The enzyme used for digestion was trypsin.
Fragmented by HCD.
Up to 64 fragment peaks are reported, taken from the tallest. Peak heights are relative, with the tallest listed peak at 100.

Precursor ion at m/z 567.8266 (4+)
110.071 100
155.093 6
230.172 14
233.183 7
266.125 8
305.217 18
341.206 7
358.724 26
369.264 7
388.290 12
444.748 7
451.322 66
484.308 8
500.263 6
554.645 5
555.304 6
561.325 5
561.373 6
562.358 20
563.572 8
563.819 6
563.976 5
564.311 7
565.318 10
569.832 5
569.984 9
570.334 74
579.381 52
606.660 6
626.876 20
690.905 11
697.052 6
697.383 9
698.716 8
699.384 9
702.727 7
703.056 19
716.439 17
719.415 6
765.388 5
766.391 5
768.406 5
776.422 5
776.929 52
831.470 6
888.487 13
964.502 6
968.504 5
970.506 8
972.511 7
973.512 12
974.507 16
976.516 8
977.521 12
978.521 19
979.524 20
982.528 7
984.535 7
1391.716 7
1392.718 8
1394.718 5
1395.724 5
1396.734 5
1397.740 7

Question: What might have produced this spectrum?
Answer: [+304.2071]-K[+304.2071]TEGDLQGDHQK[+304.2071] - 0.99

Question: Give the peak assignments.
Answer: {"y1 +K[+304.2071]": 451.322, "y2 +Q": 579.381, "y3 +H": 716.439, "y3^2": 358.724, "y4 +D": 831.470, "y5 +G": 888.487, "y5^2": 444.748, "y7^2 +LQ": 565.318, "y11^2": 766.391, "b1^2 +[+304.2071]-K[+304.2071]": 369.264, "b3^2 +TE": 484.308, "b5^2 +GD": 570.334, "b6^2 +L": 626.876, "b7^2 +Q": 690.905, "b8^2 +G": 719.415, "b9^2 +D": 776.929, "b10^3 +H": 563.976, "b11^3 +Q": 606.660, "y2-18": 561.373, "y2-17": 562.358, "y6-17^2": 500.263, "b5-18^2": 561.325, "parent-17^4": 563.572, "internal-HQ": 266.125, "imm(H)": 110.071, "cleaved tag": 305.217, "parent-17^4 M+1": 563.819, "b10^3 M+1": 564.311}

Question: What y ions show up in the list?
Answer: y1, y2, y3, y4, y5, y7 and y11.